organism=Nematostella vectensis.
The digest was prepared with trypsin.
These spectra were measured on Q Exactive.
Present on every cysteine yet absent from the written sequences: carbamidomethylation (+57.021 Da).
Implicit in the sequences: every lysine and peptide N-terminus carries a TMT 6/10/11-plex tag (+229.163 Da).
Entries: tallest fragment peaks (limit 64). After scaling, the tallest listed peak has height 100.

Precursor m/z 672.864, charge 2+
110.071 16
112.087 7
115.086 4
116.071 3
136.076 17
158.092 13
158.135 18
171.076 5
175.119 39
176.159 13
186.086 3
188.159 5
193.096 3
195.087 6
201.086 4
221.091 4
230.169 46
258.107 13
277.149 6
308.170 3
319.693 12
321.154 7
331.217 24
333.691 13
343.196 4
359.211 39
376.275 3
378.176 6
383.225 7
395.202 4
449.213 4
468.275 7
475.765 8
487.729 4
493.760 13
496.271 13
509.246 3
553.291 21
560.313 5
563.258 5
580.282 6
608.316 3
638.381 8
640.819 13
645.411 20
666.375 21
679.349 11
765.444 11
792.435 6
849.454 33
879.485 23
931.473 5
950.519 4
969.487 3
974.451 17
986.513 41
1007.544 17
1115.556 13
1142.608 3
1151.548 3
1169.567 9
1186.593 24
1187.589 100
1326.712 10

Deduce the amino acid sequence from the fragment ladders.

The 2+ precursor ion, m/z 672.864, has neutral mass 1343.713 Da.

y ladder (C-terminus first), start = water + proton (19.018):
y1 175.119: +156.101 = R
y3 395.202: +220.083 = possibly G + Y (order not shown)
y5 580.282: +185.080 = possibly A + N, or G + Q (order not shown)
y6 679.349: +99.067 = V
y7 792.435: +113.086 = L/I
y8 849.454: +57.019 = G
y9 986.513: +137.059 = H
Beyond the last y ion, up to the whole peptide (MH+): 358.21 = E with the terminal +229.16

b series (read from the N-terminus; start 1.007, a proton):
b1 359.211: +358.204 = E with the terminal +229.16
b2 496.271: +137.060 = H
b3 553.291: +57.020 = G
b4 666.375: +113.084 = L/I
b5 765.444: +99.069 = V
b6 879.485: +114.041 = N
b7 950.519: +71.034 = A
b8 1007.544: +57.025 = G
The last b ion falls 319.17 short of MH+ minus water, which corresponds to possibly R + Y (order not shown)

Between the cleavages of b 1007.544 and y 175.119, by the precursor mass: 163.07 = Y

The matching sequence is EHGIVNAGYR, which has a calculated mass of 1343.715 Da. Note that the steps do not separate L from I.

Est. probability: 0.99
Ions assigned:
y1	175.119
y3	395.202
y5	580.282
y6	679.349
y7	792.435
y8	849.454
y9	986.513
y9²⁺	493.760
b1	359.211
b2	496.271
b3	553.291
b4	666.375
b5	765.444
b5²⁺	383.225
b6	879.485
b7	950.519
b7²⁺	475.765
b8	1007.544
y1-NH3	158.092
y2-NH3	321.154
y3-NH3	378.176
y4-NH3	449.213
y5-NH3	563.258
y9-NH3	969.487
a1	331.217
a2	468.275
a4	638.381
int(NA)	186.086
int(GY-CO)	193.096
int(HG)	195.087
int(GY)	221.091
int(HGI)	308.170
imm H	110.071
imm R-NH3	112.087
imm Y	136.076
whole tag	230.169